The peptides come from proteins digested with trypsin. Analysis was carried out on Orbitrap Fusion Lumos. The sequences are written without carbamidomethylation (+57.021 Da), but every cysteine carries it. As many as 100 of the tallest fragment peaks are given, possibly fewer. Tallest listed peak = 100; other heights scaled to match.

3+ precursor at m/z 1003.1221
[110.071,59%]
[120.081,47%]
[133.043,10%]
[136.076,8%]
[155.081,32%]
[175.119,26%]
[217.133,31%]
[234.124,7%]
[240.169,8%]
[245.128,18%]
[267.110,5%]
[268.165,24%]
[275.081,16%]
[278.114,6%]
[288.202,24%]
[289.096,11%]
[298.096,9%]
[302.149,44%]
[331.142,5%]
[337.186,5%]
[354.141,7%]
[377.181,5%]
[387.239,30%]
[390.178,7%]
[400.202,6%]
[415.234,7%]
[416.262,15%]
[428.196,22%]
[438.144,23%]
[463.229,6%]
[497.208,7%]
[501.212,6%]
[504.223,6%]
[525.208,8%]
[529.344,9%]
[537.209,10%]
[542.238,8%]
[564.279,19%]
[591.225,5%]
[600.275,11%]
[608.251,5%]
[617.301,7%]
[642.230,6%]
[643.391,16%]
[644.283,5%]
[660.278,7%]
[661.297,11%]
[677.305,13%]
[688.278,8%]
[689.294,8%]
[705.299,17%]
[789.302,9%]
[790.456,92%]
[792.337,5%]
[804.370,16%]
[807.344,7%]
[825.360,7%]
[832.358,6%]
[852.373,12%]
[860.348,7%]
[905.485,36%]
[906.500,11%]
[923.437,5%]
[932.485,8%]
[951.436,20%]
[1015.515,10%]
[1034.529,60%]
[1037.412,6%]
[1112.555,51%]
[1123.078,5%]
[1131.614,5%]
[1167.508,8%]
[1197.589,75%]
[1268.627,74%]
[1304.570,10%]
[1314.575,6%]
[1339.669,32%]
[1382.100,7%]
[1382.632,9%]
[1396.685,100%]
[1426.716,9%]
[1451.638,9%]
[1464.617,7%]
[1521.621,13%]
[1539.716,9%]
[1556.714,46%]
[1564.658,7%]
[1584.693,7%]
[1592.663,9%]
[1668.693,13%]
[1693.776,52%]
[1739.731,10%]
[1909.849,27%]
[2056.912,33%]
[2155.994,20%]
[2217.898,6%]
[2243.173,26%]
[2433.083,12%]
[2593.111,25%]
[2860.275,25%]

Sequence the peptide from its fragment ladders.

The precursor ion at m/z 1003.1221 carries charge 3+, so its neutral mass is 3006.344 Da.

Beginning at water plus a proton (19.018), read the y ions from the C-terminus:
y1 175.119: +156.101 = R
y2 288.202: +113.083 = L/I
y3 416.262: +128.060 = Q
y4 529.344: +113.082 = L/I
y5 643.391: +114.047 = N
y6 790.456: +147.065 = F
y7 905.485: +115.029 = D
y8 1034.529: +129.044 = E
y9 1197.589: +163.060 = Y
y10 1268.627: +71.038 = A
y11 1339.669: +71.042 = A
y12 1396.685: +57.016 = G
y13 1556.714: +160.029 = C(+57.02)
y14 1693.776: +137.062 = H
y16 1909.849: +216.073 = a gap that may be D + T, or E + S (this step gives no order)
y17 2056.912: +147.063 = F
y18 2155.994: +99.082 = V
y20 2433.083: +277.089 = a gap that may be N + Y (this step gives no order)
y21 2593.111: +160.028 = C(+57.02)
y(n) 2860.275: +267.164 = a gap, left open
Remaining mass between the last y ion and MH+: 147.08 = F

b series, N-terminal residue first, counted from a proton (1.007):
b2 245.128: +244.121 = a gap that may be F + P, or L/I + M (this step gives no order)
b3 302.149: +57.021 = G
b4 415.234: +113.085 = L/I
b(n) 852.373: +437.139 = a gap, left open
b(n) 951.436: +99.063 = V
b(n) 1314.575: +363.139 = a gap, left open
b(n) 1451.638: +137.063 = H
b(n) 1668.693: +217.055 = a gap that may be C(+57.02) + G (this step gives no order)
b(n) 1739.731: +71.038 = A
b(n) 2217.898: +478.167 = a gap, left open

Across the two ladders, b 245.128 to the complement of y 2860.275: 97.04 = P

What the steps support is FPGLC[gap 277.089]VF[gap 216.073]HCGAAYEDFNLQLR; they leave the rest open. Any L could be I.

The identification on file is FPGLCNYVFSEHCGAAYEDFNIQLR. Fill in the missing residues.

277.089: NY, 277.106 by calculation
216.073: SE, 216.075 by calculation
Peptide mass: 3006.343 Da (calculated).

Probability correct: 99%
What each peak is:
- y1, 175.119
- y2, 288.202
- y3, 416.262
- y4, 529.344
- y5, 643.391
- y6, 790.456
- y7, 905.485
- y8, 1034.529
- y9, 1197.589
- y10, 1268.627
- y11, 1339.669
- y12, 1396.685
- y13, 1556.714
- y14, 1693.776
- y16, 1909.849
- y17, 2056.912
- y18, 2155.994
- y20, 2433.083
- y21, 2593.111
- y24, 2860.275
- b2, 245.128
- b3, 302.149
- b4, 415.234
- b7, 852.373
- b8, 951.436
- b11, 1314.575
- b12, 1451.638
- b14, 1668.693
- b15, 1739.731
- b19, 2217.898
- a2, 217.133
- a4, 387.239
- a8, 923.437
- int(PG), 155.081
- int(EH), 267.110
- int(PGL), 268.165
- int(CN), 275.081
- int(NY), 278.114
- int(CGA), 289.096
- int(HC), 298.096
- int(GLC), 331.142
- int(SEH), 354.141
- int(NYV), 377.181
- int(PGLC), 428.196
- int(CNY), 438.144
- int(FSEH), 501.212
- int(CNYV), 537.209
- int(PGLCN), 542.238
- int(PGLCNY), 705.299
- imm. H, 110.071
- imm. F, 120.081
- imm. C(cam), 133.043
- imm. Y, 136.076